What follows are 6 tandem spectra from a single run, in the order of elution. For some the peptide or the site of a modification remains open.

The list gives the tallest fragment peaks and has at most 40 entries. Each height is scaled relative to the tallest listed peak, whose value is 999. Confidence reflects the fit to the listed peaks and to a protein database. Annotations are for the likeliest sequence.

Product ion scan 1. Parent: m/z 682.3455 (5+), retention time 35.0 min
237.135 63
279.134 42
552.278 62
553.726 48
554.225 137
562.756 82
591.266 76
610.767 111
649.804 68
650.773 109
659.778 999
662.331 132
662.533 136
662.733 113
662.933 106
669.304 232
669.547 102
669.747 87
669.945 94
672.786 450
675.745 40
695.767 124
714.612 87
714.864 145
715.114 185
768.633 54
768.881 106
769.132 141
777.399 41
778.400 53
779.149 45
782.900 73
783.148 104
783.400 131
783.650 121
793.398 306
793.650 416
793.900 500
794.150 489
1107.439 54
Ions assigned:
279.134: y_2
662.331: y_30 5+
237.135: b_2
552.278: b_5
662.533: y_30 5+ isotope
662.733: y_30 5+ 2nd isotope
662.933: y_30 5+ 3rd isotope
ID: VHVTDLSGRETISRVTGGM[+15.9949]KVKADRDESSPY with an M+1 precursor 60%

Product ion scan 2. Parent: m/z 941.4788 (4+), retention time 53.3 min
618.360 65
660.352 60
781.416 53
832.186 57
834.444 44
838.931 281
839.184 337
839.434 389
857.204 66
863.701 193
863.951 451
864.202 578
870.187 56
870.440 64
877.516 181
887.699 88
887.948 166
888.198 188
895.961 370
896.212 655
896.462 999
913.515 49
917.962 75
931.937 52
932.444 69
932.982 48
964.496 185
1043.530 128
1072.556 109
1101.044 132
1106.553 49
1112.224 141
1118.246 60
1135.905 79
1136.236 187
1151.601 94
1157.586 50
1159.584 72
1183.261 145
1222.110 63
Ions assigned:
964.496: y_17 2+
917.962: b_18 2+
1159.584: b_22 2+
1072.556: b_31 3+
1118.246: b_32 3+
ID: AETGGSTKVVAYDQIDKAPEEKARGITINATHVEY with an M+1 precursor 50%

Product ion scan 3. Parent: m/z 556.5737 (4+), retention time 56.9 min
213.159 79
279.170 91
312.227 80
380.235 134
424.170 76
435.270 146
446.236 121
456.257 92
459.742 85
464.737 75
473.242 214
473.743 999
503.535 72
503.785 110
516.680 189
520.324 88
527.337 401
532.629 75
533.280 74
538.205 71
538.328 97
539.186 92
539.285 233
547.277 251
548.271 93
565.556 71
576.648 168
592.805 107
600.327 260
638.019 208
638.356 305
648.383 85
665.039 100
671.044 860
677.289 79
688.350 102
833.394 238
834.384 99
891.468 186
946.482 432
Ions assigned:
380.235: y_6 2+
576.648: y_15 3+
600.327: y_16 3+
638.019: y_17 3+
671.044: y_18 3+
503.535: y_18 4+
213.159: b_2
312.227: b_3
891.468: y_16-NH3 2+
503.785: y_18 4+ isotope
638.356: y_17 3+ isotope
ID: VIVIAATNRPNSIDPALRRF 90%

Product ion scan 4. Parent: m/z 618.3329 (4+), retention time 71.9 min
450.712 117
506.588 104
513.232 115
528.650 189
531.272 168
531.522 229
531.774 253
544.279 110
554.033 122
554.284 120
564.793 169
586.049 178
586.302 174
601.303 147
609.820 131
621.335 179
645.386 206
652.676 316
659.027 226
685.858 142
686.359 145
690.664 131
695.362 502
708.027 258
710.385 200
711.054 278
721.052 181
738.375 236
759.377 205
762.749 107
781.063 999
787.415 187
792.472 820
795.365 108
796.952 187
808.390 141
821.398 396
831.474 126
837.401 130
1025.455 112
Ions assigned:
564.793: y_11 2+
621.335: y_12 2+
685.858: y_13 2+
759.377: y_14 2+
506.588: y_14 3+
544.279: y_15 3+
710.385: y_20 3+
686.359: y_13 2+ isotope
ID: GGAGVGKTVLIM[+15.9949]ELIN[+0.9840]NVAKAHGGF 35% / GGAGVGKTVLIM[+15.9949]ELINN[+0.9840]VAKAHGGF 30%

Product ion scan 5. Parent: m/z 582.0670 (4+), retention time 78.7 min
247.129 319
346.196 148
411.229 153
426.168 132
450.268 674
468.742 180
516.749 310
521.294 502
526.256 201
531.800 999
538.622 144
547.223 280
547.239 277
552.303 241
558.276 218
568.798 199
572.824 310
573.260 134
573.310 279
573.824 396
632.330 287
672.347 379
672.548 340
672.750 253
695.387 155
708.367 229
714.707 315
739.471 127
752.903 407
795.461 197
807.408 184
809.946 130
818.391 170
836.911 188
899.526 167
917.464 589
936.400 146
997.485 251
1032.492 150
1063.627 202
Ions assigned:
899.526: y_8
450.268: y_8 2+
531.800: y_9 2+
695.387: y_12 2+
752.903: y_13 2+
708.367: b_7
411.229: b_8 2+
468.742: b_9 2+
526.256: b_10 2+
632.330: b_12 2+
572.824: y_10-NH3 2+
ID: TAVHDAILDDLVYPTEIVGKR 90%

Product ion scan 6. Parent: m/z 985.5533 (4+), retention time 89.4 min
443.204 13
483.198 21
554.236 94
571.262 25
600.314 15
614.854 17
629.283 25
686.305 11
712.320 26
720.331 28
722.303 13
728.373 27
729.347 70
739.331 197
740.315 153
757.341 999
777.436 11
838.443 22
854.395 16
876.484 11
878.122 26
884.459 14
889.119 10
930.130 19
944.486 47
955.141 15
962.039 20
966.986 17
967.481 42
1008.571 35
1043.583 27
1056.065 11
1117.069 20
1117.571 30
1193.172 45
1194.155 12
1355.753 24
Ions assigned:
1043.583: y_10
614.854: y_12 2+
777.436: y_15 2+
962.039: y_19 2+
1008.571: b_20 2+
1193.172: b_24 2+
1355.753: b_27 2+
ID: RTGQIVNVPVGPGTLGRVVDALGQPIDGKGPLTNVRSSL with an M+1 precursor 60%

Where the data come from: The sample was prepared from Chlamydomonas reinhardtii. Co-fractionation and crosslinking mass spectrometry to discover conserved protein complexes in Chlamydomonas reinhardtii. A native cell extract was separated by size exclusion chromatography. Each fraction was crosslinked with DSSO and digested with trypsin or chymotrypsin, and each digest was run twice. The sample: run type: fraction series; strain: UTEX 90; material: whole-cell native extract; treatment: DSSO crosslinking (0.5 mM, 1 hour); extract: size exclusion chromatography fraction of native extract; fraction: SEC fraction 6. Digested with chymotrypsin. The measurements used Orbitrap Fusion Lumos as the mass spectrometer and CID for fragmentation.